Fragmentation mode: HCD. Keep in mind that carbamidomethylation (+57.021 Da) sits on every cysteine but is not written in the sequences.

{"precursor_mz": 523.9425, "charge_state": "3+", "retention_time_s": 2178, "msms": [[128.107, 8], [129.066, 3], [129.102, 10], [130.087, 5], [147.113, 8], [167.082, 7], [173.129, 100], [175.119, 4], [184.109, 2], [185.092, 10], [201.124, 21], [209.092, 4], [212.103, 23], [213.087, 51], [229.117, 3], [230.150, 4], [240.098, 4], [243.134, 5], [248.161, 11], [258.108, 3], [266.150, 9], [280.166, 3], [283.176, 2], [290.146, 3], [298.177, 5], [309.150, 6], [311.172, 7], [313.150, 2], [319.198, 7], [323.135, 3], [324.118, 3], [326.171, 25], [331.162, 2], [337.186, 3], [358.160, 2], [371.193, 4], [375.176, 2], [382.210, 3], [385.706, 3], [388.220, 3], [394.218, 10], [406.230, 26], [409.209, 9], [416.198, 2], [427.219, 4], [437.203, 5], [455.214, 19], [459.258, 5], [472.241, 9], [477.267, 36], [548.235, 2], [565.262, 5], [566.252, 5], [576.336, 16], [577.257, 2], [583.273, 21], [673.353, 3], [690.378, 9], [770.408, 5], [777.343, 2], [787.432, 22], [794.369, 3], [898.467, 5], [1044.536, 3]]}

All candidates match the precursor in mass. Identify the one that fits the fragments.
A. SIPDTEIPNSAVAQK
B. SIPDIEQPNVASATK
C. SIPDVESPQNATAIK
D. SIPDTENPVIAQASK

Answer: B
b and y ions matched: 3 for A, 12 for B, 3 for C and 3 for D.

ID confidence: secure
Annotation: 147.113 [y1] | 248.161 [y2] | 319.198 [y3] | 406.230 [y4] | 477.267 [y5] | 576.336 [y6] | 690.378 [y7] | 787.432 [y8] | 394.218 [y8 2+] | 1044.536 [y10] | 201.124 [b2] | 298.177 [b3] | 129.102 [y1-H2O] | 130.087 [y1-NH3] | 230.150 [y2-H2O] | 388.220 [y4-H2O] | 459.258 [y5-H2O] | 673.353 [y7-NH3] | 770.408 [y8-NH3] | 385.706 [y8-NH3 2+] | 898.467 [y9-NH3] | 280.166 [b3-H2O] | 173.129 [a2] | 184.109 [internal-PN-CO] | 185.092 [internal-PD-CO] | 212.103 [internal-PN] | 213.087 [internal-PD] | 229.117 [internal-DI] | 240.098 [internal-EQ-H2O] | 243.134 [internal-IE] | 258.108 [internal-EQ] | 311.172 [internal-PNV] | 326.171 [internal-IPD] | 331.162 [internal-ASAT] | 358.160 [internal-DIE] | 371.193 [internal-IEQ] | 382.210 [internal-PNVA] | 455.214 [internal-PDIE] | 583.273 [internal-PDIEQ]